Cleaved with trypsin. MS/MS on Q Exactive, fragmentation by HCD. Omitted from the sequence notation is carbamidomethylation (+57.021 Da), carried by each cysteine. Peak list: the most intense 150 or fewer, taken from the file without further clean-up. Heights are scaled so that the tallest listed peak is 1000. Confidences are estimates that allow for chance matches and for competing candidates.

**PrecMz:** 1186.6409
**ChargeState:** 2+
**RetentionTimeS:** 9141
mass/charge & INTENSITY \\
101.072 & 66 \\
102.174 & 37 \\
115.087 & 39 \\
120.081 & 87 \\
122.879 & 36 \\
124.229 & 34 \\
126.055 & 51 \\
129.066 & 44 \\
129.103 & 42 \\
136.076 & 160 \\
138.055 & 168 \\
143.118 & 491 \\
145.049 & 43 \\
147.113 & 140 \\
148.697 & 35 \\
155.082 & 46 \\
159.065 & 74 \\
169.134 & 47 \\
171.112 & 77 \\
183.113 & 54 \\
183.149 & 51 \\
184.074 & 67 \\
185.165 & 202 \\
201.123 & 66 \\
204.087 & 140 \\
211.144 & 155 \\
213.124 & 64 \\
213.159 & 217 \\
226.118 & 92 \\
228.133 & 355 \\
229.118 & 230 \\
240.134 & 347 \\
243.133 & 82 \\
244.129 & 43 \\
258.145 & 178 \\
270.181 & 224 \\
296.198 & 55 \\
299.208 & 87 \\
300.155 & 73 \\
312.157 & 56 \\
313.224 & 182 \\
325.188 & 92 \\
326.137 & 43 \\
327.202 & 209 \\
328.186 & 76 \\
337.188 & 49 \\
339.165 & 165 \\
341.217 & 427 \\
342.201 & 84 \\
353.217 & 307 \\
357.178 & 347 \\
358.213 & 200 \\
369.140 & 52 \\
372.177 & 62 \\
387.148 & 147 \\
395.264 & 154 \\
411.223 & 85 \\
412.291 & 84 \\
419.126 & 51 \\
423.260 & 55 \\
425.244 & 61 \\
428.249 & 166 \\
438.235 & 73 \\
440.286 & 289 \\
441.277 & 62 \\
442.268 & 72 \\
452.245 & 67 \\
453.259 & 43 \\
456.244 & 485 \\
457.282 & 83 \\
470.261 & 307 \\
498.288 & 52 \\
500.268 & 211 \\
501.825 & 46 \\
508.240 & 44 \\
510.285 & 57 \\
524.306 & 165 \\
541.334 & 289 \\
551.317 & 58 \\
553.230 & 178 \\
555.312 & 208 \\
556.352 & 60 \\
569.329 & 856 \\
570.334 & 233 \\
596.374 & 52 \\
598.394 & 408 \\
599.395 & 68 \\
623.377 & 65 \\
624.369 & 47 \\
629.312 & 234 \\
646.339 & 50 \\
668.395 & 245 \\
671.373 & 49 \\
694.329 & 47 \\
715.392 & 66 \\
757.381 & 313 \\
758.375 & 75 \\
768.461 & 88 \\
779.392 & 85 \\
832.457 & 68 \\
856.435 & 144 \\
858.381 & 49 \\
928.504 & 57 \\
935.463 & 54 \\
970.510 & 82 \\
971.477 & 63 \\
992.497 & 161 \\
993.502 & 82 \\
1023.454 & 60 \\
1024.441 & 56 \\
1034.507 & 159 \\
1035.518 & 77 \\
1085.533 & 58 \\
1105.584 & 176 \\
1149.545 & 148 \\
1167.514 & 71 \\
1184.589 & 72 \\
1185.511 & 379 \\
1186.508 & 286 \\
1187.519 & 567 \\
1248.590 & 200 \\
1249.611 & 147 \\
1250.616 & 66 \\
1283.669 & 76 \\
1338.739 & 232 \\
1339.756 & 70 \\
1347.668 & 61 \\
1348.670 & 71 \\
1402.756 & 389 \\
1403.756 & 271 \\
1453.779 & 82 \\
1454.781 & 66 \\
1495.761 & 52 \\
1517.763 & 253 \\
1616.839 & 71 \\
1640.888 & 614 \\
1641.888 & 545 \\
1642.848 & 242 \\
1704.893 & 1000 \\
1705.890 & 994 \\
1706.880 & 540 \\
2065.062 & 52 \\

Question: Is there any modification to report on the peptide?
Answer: Yes, list oxidation on M16.

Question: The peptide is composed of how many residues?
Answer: Peptide length = 23 residues.

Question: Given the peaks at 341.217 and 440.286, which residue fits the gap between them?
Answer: Spacing 99.069 -> valine (V), residue mass 99.068.

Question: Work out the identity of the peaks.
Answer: 147.113 y1+ | 598.394 y6+ | 832.457 y8+ | 1034.507 y10+ | 1149.545 y11+ | 1347.668 y13+ | 1704.893 y16+ | 213.159 b2+ | 270.181 b3+ | 341.217 b4+ | 440.286 b5+ | 569.329 b6+ | 668.395 b7+ | 129.103 y1-H2O+ | 412.291 y4-H2O+ | 768.461 y8-CH4SO+ | 1640.888 y16-CH4SO+ | 551.317 b6-H2O+ | 185.165 a2+ | 313.224 a4+ | 541.334 a6+ | 226.118 int. PAG | 228.133 int. VGA | 300.155 int. AVE | 327.202 int. VGAV | 328.186 int. VEV | 357.178 int. GAVE | 358.213 int. PLF | 457.282 int. VPLF | 556.352 int. PLFVV | 671.373 int. PLFVVD | 120.081 F immonium | 570.334 b6+ 13C | 599.395 y6+ 13C | 1035.518 y10+ 13C | 1348.670 y13+ 13C | 1641.888 y16-CH4SO+ 13C | 1705.890 y16+ 13C | 1706.880 y16+ 13C2

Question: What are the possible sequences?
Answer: LVGAVEVPLFVVDSDM(ox)SPAGLLK
Assignment confidence: 99%